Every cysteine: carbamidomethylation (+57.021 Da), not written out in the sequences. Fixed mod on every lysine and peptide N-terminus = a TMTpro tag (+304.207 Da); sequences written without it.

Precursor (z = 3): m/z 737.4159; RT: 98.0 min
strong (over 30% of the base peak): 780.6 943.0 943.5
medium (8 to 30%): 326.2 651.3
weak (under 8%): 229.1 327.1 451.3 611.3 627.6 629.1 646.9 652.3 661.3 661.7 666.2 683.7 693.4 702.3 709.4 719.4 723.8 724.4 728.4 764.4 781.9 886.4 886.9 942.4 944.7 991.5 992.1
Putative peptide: REGSALTAEGGLLPDLPPL
How sure: strong
Other possibilities: nothing close
Molecular formula: C92[13C]7H165N23[15N]2O31 | Precursor error: -0.9 ppm | Share of listed intensity explained: 64% | Cleavages seen: 5 of 18 | Protein match: Maleylpyruvate isomerase, mycothiol-dependent (KY5_1889, A0A291Q5Z9) | Protein's organism: Streptomyces formicae | Stretches of unproven order: R1-L12, P14-D15, P18-L19
Assignments:
- 229.1: y2
- 326.2: y3
- 651.3: y6
- 652.3: y6 13C
- 723.8: b12^2
- 764.4: y7
- 780.6: b13^2
- 886.4: b15^2
- 943.0: b16^2

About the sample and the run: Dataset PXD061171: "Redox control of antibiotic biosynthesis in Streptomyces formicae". Sample: Streptomyces formicae. Experimental condition: material: whole-cell biomass; medium: SFM agar; time: 5 days growth. enzyme=trypsin. Fragmentation: CID; instrument: Orbitrap Eclipse. Fragments were measured at unit resolution, so match them within 0.5 m/z.